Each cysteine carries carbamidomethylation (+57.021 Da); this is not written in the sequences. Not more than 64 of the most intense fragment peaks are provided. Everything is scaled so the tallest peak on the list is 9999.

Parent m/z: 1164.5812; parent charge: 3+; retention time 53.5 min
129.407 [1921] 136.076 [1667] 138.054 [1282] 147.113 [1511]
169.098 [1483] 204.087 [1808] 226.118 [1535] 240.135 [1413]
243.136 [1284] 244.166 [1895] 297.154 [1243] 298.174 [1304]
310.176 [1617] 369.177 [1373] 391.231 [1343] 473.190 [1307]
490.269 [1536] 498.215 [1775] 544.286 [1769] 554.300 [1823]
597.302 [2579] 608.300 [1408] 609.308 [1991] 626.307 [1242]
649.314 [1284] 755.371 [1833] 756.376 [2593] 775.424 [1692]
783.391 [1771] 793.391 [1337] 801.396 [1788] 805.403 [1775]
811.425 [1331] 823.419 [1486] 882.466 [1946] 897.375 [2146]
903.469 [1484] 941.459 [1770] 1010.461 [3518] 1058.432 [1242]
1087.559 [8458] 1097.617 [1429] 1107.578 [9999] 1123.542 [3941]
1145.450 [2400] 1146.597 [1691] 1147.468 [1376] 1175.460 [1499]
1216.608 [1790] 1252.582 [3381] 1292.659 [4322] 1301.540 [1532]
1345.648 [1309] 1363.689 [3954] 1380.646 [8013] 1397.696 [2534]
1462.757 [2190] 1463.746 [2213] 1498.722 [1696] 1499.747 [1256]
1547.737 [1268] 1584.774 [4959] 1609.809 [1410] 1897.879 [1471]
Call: IESSSPTVVEGQTLDLNCVVAGQPQATITWYK, 0.90
Formula: C153H243N39O52S; Mass error: -2.1 ppm; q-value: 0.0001; From protein: Basement membrane-specific heparan sulfate proteoglycan core protein (HSPG2, A0AAA9TDR0); Position in protein: 2645-2676; Neutral mass: 3490.722 Da; Order not fixed by the main ion series: I1-E2, S3-V8, V9-V19, G22-Q23, P24-Q25, T27-I28, T29-W30
Explained peaks: 147.11 [y1 +K] | 310.18 [y2 +Y] | 597.30 [y4 +TW] | 811.43 [y6 +TI] | 882.47 [y7 +A] | 1107.58 [y9 +PQ] | 554.30 [y9 2+] | 1292.66 [y11 +GQ] | 1363.69 [y12 +A] | 1462.76 [y13 +V] | 243.14 [b2 +IE] | 801.40 [b8] | 609.31 [y10-H2O 2+] | 783.39 [b8-H2O] | 297.15 [internal PQA] | 298.17 [internal PTV] | 136.08 [imm Y]

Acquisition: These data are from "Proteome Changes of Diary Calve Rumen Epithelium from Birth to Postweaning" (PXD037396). The biological material was derived from Bos taurus. Recorded for this sample: strain: Holstein; material: rumen epithelium. Proteins were proteolysed with trypsin. Spectra were recorded on Q Exactive HF using HCD fragmentation.